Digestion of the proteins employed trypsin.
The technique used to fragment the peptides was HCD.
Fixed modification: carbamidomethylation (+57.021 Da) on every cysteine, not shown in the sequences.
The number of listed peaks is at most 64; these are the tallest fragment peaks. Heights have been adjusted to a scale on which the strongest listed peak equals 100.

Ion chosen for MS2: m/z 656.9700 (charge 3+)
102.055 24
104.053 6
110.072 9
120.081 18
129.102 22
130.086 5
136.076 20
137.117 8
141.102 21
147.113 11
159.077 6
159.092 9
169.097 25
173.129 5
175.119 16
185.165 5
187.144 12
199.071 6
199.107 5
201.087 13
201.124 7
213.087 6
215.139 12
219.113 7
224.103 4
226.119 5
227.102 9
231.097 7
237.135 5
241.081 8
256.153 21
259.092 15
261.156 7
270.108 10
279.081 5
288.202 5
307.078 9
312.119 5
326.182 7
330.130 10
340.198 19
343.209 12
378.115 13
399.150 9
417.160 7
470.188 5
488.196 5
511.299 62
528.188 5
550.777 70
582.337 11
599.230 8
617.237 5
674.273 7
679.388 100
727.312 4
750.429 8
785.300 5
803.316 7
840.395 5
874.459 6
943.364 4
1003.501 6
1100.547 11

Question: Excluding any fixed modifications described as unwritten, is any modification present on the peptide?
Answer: None.

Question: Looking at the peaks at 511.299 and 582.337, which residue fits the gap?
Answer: The distance between the peaks is 71.038, which fits the residue mass of alanine (A), 71.037.

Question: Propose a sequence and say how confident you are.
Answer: ESAEEAWGTEEAPAPAPAR
Posterior probability: 99%

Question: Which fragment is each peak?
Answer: {"175.119": "y_1", "343.209": "y_3", "511.299": "y_5", "256.153": "y_5^2+", "582.337": "y_6", "679.388": "y_7", "340.198": "y_7^2+", "750.429": "y_8", "417.160": "b_4", "617.237": "b_6", "803.316": "b_7", "326.182": "y_3-NH3", "199.071": "b_2-H2O", "270.108": "b_3-H2O", "399.150": "b_4-H2O", "528.188": "b_5-H2O", "599.230": "b_6-H2O", "102.055": "a_1", "141.102": "internal AP-CO", "159.077": "internal SA", "169.097": "internal AP", "201.087": "internal AE", "213.087": "internal TE-H2O", "231.097": "internal TE", "241.081": "internal EE-H2O", "259.092": "internal EE", "312.119": "internal AEE-H2O", "330.130": "internal AEE", "159.092": "immonium W"}

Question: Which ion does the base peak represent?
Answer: m/z 679.388: y_7, the last 7 residues (PAPAPAR), charge 1+.

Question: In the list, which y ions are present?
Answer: y1, y3, y5, y6, y7 and y8.